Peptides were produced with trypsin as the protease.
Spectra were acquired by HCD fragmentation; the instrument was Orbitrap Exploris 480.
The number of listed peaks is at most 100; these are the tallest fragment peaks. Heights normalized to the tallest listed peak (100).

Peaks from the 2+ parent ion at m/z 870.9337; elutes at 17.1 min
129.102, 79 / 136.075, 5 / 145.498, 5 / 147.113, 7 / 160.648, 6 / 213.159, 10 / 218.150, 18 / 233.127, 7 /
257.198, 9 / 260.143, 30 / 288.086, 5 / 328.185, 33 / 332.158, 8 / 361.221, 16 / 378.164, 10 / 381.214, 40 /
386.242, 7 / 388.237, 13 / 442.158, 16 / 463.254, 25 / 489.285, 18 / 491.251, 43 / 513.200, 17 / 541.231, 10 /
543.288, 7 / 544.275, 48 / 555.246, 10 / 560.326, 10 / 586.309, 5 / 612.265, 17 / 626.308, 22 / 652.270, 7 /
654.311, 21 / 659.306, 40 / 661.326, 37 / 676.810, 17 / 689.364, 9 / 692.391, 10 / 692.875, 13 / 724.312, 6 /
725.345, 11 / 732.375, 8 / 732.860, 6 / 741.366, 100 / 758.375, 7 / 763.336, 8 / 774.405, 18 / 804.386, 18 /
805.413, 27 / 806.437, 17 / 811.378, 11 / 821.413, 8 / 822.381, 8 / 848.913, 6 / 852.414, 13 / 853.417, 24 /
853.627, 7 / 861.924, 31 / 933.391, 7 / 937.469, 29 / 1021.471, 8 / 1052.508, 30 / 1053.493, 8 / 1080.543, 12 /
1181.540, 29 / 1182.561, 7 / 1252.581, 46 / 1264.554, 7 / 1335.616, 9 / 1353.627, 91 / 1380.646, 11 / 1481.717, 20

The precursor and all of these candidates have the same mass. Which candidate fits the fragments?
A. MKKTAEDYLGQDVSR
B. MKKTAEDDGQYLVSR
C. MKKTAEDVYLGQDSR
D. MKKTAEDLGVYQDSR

The answer is A. Matched b and y ions: 19 for A, 16 for B, 14 for C and 14 for D.

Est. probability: 99%
Labelled peaks:
* 741.366 = y13²⁺
* 1353.627 = y12
* 1252.581 = y11
* 661.326 = y6
* 861.924 = p-H2O²⁺
* 1052.508 = y9
* 260.143 = b2
* 937.469 = y8
* 1181.540 = y10
* 805.413 = y14²⁺
* 1481.717 = y13
* 774.405 = y7
* 489.285 = b4
* 804.386 = b7
* 361.221 = y3
* 388.237 = b3
* 1080.543 = b9
* 1380.646 = b12
* 560.326 = b5
* 1335.616 = y12-H2O
* 689.364 = b6
* 257.198 = internal KK
* 732.860 = y13-NH3²⁺
* 136.075 = immonium Y